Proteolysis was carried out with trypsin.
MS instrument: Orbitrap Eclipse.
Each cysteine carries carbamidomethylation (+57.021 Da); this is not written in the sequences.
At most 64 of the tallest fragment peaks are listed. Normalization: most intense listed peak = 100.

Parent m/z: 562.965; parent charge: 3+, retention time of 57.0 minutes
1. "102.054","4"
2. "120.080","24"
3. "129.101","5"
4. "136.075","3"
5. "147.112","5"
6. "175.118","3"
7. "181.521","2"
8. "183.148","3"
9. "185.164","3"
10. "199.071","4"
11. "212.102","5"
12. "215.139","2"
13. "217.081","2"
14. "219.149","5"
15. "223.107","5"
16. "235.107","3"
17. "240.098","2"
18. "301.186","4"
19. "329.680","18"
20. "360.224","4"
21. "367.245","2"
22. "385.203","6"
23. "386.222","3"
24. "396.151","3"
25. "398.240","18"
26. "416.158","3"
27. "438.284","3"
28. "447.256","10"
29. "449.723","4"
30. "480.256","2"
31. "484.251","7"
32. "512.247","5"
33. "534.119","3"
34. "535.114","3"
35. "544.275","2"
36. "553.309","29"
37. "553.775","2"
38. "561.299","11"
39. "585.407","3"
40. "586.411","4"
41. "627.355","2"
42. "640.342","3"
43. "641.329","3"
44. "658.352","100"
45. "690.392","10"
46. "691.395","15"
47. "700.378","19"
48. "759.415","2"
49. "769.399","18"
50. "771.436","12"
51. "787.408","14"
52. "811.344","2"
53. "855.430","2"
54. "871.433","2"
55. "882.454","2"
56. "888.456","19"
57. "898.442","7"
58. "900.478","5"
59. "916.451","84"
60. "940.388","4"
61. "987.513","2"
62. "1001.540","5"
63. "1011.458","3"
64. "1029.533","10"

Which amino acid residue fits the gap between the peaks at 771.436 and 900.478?
The peaks are 129.042 apart, matching glutamate (E) with residue mass 129.043.

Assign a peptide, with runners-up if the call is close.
{"RPIADFSELPNSGGVK": "99%"}

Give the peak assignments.
102.054: Imm-E, 120.080: Imm-F, 129.101: y1-H2O, 147.112: y1, 175.118: b3-H2O 2+, 199.071: internal-SE-H2O, 212.102: internal-PN, 217.081: internal-SE, 235.107: internal-FS, 329.680: y7 2+, 360.224: y4, 367.245: b3, 385.203: b7-H2O 2+, 386.222: y8 2+, 438.284: b4, 447.256: y5, 449.723: b8-H2O 2+, 512.247: internal-PNSGGV, 544.275: y6-NH3, 553.309: b5, 561.299: y6, 640.342: y7-H2O, 641.329: y7-NH3, 658.352: y7, 700.378: b6, 759.415: a7, 769.399: b7-H2O, 771.436: y8, 787.408: b7, 888.456: a8, 898.442: b8-H2O, 900.478: y9, 916.451: b8, 987.513: y10, 1001.540: a9, 1029.533: b9

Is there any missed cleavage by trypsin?
Missed sites: 0.

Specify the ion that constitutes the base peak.
m/z 658.352 is identified as y7, representing the last 7 residues (PNSGGVK), charge 1+.

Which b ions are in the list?
b3, b4, b5, b6, b7, b8 and b9.